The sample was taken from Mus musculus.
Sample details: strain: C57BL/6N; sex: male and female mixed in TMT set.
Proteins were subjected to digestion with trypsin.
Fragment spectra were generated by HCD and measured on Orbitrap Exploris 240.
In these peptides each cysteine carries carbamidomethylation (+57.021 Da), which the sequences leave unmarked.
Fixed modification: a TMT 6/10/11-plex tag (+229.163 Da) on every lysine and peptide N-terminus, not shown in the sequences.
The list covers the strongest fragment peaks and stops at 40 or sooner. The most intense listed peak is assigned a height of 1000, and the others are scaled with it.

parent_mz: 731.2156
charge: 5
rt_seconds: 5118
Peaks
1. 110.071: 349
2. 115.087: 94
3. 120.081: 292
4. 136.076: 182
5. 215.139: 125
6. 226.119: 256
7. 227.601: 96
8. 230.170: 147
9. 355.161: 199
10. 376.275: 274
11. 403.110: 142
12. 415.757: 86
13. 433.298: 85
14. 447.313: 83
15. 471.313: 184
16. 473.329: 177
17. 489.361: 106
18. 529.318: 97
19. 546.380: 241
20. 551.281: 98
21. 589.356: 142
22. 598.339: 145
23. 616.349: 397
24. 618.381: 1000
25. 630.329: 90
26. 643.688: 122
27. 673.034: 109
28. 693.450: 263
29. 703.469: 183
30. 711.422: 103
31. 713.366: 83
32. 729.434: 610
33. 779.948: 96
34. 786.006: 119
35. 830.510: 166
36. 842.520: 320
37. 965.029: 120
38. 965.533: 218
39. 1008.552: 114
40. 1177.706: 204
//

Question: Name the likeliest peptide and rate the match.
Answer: GELSIIPQEITLLSPCLHMLPHLHFGLK (99%)

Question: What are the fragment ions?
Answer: y1 = 376.28 | y2 = 489.36 | y3 = 546.38 | y4 = 693.45 | y5 = 830.51 | y5²⁺ = 415.76 | y8 = 1177.71 | y8²⁺ = 589.36 | y10²⁺ = 711.42 | y11²⁺ = 779.95 | y14²⁺ = 965.03 | y14³⁺ = 643.69 | y15²⁺ = 1008.55 | b3 = 529.32 | b4 = 616.35 | b5 = 729.43 | b6 = 842.52 | b4-H2O = 598.34 | internal-IT = 215.14 | internal-PQ = 226.12 | internal-PQE = 355.16 | imm. H = 110.07 | imm. F = 120.08 | whole tag = 230.17 | y14²⁺ 13C = 965.53

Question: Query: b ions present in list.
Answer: b3, b4, b5 and b6.

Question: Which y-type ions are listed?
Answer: y1, y2, y3, y4, y5, y8, y10, y11, y14 and y15.